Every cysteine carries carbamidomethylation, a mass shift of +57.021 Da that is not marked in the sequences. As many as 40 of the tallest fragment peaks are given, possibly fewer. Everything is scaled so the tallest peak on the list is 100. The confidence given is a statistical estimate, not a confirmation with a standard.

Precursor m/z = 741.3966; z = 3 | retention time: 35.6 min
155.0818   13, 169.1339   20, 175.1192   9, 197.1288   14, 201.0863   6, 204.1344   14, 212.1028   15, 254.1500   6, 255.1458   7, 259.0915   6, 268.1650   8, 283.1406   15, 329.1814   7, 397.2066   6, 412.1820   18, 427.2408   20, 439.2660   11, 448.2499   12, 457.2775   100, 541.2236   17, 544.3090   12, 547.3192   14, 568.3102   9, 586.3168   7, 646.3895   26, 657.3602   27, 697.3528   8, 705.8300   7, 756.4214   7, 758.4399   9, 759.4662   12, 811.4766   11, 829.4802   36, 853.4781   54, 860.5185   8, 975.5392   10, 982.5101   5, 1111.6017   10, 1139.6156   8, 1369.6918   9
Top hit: KSTGAVLTAPGGAEEPVGEPGVAK
ID confidence: 90%
Alternatives: nothing close
PTMs: none | Molecular formula: C96H160N26O34 | Calculated monoisotopic mass: 2221.1590 Da | Precursor error: +4.0 ppm | Matched intensity: 47% | Bond coverage: 8 of 23 | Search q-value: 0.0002 | Measured neutral mass: 2221.168 Da
Ions assigned:
| m/z | ion |
|---|---|
| 657.3602 | y7 |
| 329.1814 | y7^2+ |
| 756.4214 | y8 |
| 853.4781 | y9 |
| 427.2408 | y9^2+ |
| 982.5101 | y10 |
| 697.3528 | y15^2+ |
| 544.3090 | b6 |
| 758.4399 | b8 |
| 829.4802 | b9 |
| 1111.6017 | b13 |
| 1369.6918 | b15 |
| 811.4766 | b9-H2O |
| 212.1028 | internal PGG |
| 254.1500 | internal PVG |
| 283.1406 | internal APGG |
| 412.1820 | internal PGGAE |
| 541.2236 | internal PGGAEE |

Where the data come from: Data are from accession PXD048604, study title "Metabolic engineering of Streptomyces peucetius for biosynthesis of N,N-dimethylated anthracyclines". organism=Streptomyces peucetius subsp. caesius. enzyme=trypsin. MS/MS on Q Exactive HF, fragmentation by HCD.